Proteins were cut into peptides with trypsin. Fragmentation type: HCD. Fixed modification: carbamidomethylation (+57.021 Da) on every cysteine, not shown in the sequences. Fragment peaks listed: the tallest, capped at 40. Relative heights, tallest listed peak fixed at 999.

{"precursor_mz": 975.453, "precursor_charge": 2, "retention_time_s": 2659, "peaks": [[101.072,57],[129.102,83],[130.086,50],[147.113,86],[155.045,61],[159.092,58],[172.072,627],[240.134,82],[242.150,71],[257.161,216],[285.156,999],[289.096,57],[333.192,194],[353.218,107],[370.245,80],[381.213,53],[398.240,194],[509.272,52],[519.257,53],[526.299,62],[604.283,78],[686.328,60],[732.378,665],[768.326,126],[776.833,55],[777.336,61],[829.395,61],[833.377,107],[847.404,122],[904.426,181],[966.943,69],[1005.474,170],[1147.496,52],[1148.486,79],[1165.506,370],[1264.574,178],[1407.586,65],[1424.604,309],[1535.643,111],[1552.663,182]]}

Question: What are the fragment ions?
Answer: 285.16 b3 | 732.38 y6 | 172.07 b2 | 1165.51 y10 | 1424.60 y12 | 257.16 a3 | 333.19 y2 | 398.24 b4 | 1552.66 y13 | 904.43 y8 | 1264.57 y11 | 1005.47 y9 | 768.33 y13-NH3²⁺ | 847.40 y7 | 1535.64 y13-NH3 | 833.38 y14²⁺ | 147.11 y1 | 129.10 y1-H2O | 370.25 a4 | 1148.49 y10-NH3 | 242.15 internal LQ | 966.94 precursor-NH3²⁺ | 1407.59 y12-NH3 | 526.30 b5 | 777.34 y13²⁺+i | 829.40 y7-H2O | 155.05 b2-NH3 | 686.33 b6 | 159.09 immonium W | 289.10 internal QC | 101.07 immonium Q | 776.83 y13²⁺ | 519.26 y4 | 381.21 b4-NH3 | 509.27 b5-NH3 | 1147.50 y10-H2O | 130.09 y1-NH3

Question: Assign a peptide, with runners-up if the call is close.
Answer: GNLLQCVCTGN[Deamidated]GRGEWK
Estimated probability: 0.99

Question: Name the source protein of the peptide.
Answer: Fibronectin (Fn1, P11276, Mus musculus), residues 254 to 270.

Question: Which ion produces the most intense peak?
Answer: The ion b3 accounts for m/z 285.156: the first 3 residues (GNL), charge 1+.

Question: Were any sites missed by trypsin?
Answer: 1 found, after R13.